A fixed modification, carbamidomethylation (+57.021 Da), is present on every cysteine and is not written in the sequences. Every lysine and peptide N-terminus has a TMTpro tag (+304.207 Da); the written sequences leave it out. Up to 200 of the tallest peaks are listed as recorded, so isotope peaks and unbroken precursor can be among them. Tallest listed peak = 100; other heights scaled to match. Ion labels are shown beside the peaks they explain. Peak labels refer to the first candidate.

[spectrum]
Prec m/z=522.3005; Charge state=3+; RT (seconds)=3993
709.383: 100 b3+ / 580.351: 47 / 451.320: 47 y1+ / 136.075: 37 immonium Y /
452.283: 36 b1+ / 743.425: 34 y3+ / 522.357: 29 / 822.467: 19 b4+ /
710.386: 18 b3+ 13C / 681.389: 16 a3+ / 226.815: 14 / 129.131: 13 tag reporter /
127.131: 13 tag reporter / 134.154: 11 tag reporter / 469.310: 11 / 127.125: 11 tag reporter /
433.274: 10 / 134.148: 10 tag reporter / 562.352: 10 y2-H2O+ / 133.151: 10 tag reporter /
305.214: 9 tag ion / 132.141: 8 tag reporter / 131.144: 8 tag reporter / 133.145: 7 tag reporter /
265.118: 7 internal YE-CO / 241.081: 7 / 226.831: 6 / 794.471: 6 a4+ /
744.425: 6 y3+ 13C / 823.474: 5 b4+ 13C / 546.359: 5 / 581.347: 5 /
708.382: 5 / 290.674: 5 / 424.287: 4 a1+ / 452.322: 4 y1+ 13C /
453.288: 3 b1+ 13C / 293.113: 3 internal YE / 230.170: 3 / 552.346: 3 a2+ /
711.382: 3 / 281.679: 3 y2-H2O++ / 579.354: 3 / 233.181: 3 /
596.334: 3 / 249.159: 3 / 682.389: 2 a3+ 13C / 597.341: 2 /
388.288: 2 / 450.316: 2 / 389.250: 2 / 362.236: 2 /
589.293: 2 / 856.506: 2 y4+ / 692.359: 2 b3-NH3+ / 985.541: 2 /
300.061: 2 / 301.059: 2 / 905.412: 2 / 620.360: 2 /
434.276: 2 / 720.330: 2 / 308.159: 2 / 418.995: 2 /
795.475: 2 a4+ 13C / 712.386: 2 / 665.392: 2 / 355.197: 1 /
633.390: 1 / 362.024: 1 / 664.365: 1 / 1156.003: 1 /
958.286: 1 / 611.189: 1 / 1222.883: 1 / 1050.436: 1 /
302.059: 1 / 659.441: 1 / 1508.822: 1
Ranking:
* FQEIYEK, confident, 99%
Molecular formula: C61[13C]14H115N11[15N]4O20; Mass error: +0.2 ppm; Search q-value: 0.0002; From protein: Acetyl-CoA acyltransferase (Bd1835, Q6MM13); Residues: 132-138; Measured neutral mass: 1563.880 Da

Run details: This one is from Bdellovibrio bacteriovorus HD100. Conditions of this sample: strain: HD100 and K-12 MG1655; material: cell pellet; genotype: wild type; medium: Ca/HEPES buffer. For digestion, trypsin was used. What were the spectra measured on? Orbitrap Fusion Lumos.